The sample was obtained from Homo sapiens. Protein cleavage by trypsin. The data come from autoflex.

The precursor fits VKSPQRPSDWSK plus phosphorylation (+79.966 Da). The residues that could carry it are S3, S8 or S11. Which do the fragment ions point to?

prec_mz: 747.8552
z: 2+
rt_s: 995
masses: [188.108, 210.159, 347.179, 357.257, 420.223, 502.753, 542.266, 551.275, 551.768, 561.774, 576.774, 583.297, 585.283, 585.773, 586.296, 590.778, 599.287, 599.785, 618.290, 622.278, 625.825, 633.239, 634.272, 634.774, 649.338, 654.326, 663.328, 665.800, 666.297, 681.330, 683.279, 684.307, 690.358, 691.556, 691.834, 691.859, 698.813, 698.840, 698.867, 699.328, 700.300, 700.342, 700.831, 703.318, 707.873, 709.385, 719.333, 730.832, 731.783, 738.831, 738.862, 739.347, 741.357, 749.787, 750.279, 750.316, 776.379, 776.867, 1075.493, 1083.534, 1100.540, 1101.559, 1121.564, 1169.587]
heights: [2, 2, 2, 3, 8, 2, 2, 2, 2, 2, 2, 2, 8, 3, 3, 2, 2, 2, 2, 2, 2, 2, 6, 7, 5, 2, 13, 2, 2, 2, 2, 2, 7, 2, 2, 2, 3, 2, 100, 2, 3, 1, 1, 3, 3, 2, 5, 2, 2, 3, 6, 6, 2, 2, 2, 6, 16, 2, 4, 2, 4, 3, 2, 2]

S3 fits y6 at 719.333, b6 at 776.379 and y9 at 1100.540; the alternative, S8, fails to. With the modification on S3 there is a fit to y3 at 420.223, y6 at 719.333 and b6 at 776.379; with it on S11 there is not. Modification site S3, peptide VKS(ph)PQRPSDWSK.

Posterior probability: 98%
Peak labels: b2-H2O at 210.159, y3 at 420.223, y9-NH3 2+ at 542.266, y10-H3PO4 2+ at 585.283, y5 at 622.278, b11-H3PO4 2+ at 625.825, y10 2+ at 634.272, y10 2+ 13C at 634.774, y11-H3PO4 2+ at 649.338, b11-H2O 2+ at 665.800, b11-NH3 2+ at 666.297, internal PQRPSD at 681.330, precursor-H3PO4 2+ at 698.867, y6 at 719.333, precursor-H2O 2+ at 738.862, precursor-NH3 2+ at 739.347, b6 at 776.379, b9 at 1075.493, y9-NH3 at 1083.534, y9 at 1100.540, y10-H3PO4 at 1169.587